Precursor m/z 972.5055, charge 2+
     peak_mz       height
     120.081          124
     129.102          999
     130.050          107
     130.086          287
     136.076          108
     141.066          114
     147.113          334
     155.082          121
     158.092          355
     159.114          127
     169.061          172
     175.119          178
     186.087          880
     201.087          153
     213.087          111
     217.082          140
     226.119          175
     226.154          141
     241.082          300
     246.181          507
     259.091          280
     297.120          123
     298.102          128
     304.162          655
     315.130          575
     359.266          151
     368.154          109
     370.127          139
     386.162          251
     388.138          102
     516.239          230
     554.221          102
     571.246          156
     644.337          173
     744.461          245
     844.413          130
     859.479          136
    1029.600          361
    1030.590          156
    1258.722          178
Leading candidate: NAEANADTKGLDTGNLIVK
Chance of being right: 99%
PTMs: none; Chemical formula: C81H138N24O31; Error: +0.2 ppm; Explained intensity: 63%; Cleavages seen: 10 of 18; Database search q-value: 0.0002; Measured neutral mass: 1942.996 Da
Fragment annotation:
- 129.102: y1-H2O
- 186.087: b2
- 315.130: b3
- 246.181: y2
- 1029.600: y10
- 158.092: a2
- 147.113: y1
- 130.086: y1-NH3
- 386.162: b4
- 744.461: y7
- 169.061: b2-NH3
- 571.246: b6
- 201.087: internal AE
- 359.266: y3
- 217.082: internal DT
- 859.479: y8
- 298.102: b3-NH3
- 297.120: b3-H2O
- 368.154: b4-H2O
- 554.221: b6-NH3

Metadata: Sample conditions: material: conidial surface peptides (trypsin shaving); medium: potato dextrose agar. Protease: trypsin. The data come from Q Exactive HF.